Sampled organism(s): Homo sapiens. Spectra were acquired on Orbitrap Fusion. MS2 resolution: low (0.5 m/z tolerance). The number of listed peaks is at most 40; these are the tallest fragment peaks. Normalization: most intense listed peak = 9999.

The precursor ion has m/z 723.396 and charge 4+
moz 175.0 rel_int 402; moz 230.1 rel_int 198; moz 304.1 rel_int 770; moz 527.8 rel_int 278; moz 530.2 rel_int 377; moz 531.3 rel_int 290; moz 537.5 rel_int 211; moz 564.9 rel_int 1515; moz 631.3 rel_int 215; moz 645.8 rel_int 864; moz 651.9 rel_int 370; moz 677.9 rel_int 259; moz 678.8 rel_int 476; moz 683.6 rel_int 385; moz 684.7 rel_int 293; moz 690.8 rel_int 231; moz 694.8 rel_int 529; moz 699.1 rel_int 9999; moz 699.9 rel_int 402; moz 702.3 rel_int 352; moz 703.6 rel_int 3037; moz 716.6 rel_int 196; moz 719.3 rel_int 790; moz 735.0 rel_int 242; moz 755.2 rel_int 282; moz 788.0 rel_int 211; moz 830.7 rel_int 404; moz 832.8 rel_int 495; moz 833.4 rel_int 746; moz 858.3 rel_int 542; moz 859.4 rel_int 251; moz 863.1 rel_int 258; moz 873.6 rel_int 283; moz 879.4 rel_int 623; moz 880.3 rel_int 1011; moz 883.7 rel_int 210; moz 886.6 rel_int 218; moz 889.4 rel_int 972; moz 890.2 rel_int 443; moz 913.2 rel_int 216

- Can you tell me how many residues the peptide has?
  The peptide has 18 residues.

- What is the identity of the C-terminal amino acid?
  It is arginine (R).

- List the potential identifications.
  - [+229.1629]-K[+229.1629]DK[+229.1629]S[+79.9663]PVREPIDNLTPEER (confidence 0.99)

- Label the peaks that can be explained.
  y1: 175.0
y2: 304.1
y4: 530.2
y5: 631.3
y7: 858.3
y12++: 735.0
y14++: 832.8
b2: 702.3
b4-H3PO4++: 564.9
b11-H3PO4+++: 645.8
parent-H3PO4++++: 699.1
y7 13C: 859.4